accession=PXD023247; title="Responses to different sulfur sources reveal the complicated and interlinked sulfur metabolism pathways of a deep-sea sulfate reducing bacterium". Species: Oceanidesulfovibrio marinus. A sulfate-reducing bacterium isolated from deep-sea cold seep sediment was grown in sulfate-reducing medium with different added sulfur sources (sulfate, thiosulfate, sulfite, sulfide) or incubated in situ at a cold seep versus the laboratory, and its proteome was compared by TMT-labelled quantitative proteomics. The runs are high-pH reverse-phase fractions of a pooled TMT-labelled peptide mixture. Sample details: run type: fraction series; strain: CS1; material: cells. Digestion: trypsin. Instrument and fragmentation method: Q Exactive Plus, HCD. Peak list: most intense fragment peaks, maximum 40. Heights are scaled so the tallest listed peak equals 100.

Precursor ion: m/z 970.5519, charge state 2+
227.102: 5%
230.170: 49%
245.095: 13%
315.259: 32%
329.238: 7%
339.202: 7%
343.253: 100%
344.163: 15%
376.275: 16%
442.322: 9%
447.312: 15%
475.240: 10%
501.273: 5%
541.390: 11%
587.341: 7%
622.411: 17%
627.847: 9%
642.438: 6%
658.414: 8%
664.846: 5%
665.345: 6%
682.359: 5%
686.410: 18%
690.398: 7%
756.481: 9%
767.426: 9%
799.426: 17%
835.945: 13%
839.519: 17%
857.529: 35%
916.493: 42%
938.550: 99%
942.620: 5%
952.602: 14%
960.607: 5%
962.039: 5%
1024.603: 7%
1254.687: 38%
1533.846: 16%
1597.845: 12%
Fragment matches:
- int. PE, 227.102
- tag ion, 230.170
- int. PM[Oxidation], 245.095
- a1+, 315.259
- int. PLQ, 339.202
- b1+, 343.253
- int. PM[Oxidation]V, 344.163
- y1+, 376.275
- y2+, 447.312
- b3+, 587.341
- b4-CH4SO+, 622.411
- y9++, 627.847
- a4+, 658.414
- int. PM[Oxidation]VPLQ, 682.359
- b4+, 686.410
- y4+, 690.398
- y12-CH4SO++, 767.426
- y12++, 799.426
- y6+, 916.493
- precursor-CH4SO++, 938.550
- b7-CH4SO+, 960.607
- precursor-NH3++, 962.039
- b7+, 1024.603
- y9+, 1254.687
- y12-CH4SO+, 1533.846
- y12+, 1597.845
Call: [TMT6plex]-LPM[Oxidation]VPLQPENEAK[TMT6plex]
Estimated probability: 99%
Modified residues: a TMT 6/10/11-plex tag on the N-terminus, oxidation on M3 and a TMT 6/10/11-plex tag on K13
Monoisotopic mass: 1939.0854 Da
Explained intensity: 79%
Protein: 4-hydroxy-tetrahydrodipicolinate synthase (dapA, A0A6P1ZDE2)
Position in protein: 269-281
Order not fixed by the main ion series: P2-M3, P5-Q7, P8-E9, N10-E11